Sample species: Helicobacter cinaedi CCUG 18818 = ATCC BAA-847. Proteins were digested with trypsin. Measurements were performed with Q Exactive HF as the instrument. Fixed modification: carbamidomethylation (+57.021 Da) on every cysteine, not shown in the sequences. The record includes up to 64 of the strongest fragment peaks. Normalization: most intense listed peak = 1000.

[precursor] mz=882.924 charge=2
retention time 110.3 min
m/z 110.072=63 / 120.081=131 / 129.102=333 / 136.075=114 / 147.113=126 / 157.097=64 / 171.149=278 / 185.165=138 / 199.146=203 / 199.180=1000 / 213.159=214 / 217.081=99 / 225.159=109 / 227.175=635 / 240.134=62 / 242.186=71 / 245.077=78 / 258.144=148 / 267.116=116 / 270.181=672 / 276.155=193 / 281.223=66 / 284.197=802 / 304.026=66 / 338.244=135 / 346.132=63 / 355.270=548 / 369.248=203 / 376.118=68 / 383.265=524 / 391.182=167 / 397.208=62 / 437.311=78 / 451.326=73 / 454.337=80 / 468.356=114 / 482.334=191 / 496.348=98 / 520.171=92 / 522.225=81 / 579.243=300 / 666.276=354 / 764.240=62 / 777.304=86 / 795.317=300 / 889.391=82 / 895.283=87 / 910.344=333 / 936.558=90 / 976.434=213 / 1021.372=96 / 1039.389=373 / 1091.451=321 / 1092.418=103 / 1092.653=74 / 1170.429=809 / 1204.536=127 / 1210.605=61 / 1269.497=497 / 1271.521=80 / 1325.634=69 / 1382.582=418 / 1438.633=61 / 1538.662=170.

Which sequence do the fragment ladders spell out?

For the precursor at m/z 882.924 in charge state 2+, the neutral mass is 1763.833 Da.

In the y series, reading runs from the C-terminus and begins at water plus a proton (19.018):
y1 147.113: +128.095 = K
y2 276.155: +129.042 = E
y3 391.182: +115.027 = D
y4 522.225: +131.043 = M
y5 579.243: +57.018 = G
y6 666.276: +87.033 = S
y7 795.317: +129.041 = E
y8 910.344: +115.027 = D
y9 1039.389: +129.045 = E
y10 1170.429: +131.040 = M
y11 1269.497: +99.068 = V
y12 1382.582: +113.085 = L/I
y14 1538.662: +156.080 = a gap consistent with G + V
What remains between the final y ion and the whole peptide (MH+)? 226.18 = maybe L/I + L/I

b ladder as read from the N-terminus, with a proton (1.007) as the base:
b2 227.175: +226.168 = maybe L/I + L/I
b3 284.197: +57.022 = G
b4 383.265: +99.068 = V
b5 496.348: +113.083 = L/I

Together the steps give [226.168]GVLVMEDESGMDEK, with each open stretch written as its mass. Mass does not tell L from I, so L stands for either.

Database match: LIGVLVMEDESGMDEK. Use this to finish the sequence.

226.168 Da is LI, whose residues add up to 226.168.
Calculated mass 1763.832 Da; observed 1763.833 Da.

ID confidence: confident, 99%
Assignments: {"147.113": "y1", "276.155": "y2", "391.182": "y3", "522.225": "y4", "579.243": "y5", "666.276": "y6", "795.317": "y7", "910.344": "y8", "1039.389": "y9", "1170.429": "y10", "1269.497": "y11", "1382.582": "y12", "1538.662": "y14", "227.175": "b2", "284.197": "b3", "383.265": "b4", "496.348": "b5", "129.102": "y1-H2O", "258.144": "y2-H2O", "777.304": "y7-H2O", "1021.372": "y9-H2O", "199.180": "a2", "355.270": "a4", "468.356": "a5", "157.097": "internal GV", "185.165": "internal VL-CO", "213.159": "internal VL", "217.081": "internal ES", "245.077": "internal ED", "270.181": "internal IGV", "369.248": "internal GVLV", "376.118": "internal MED"}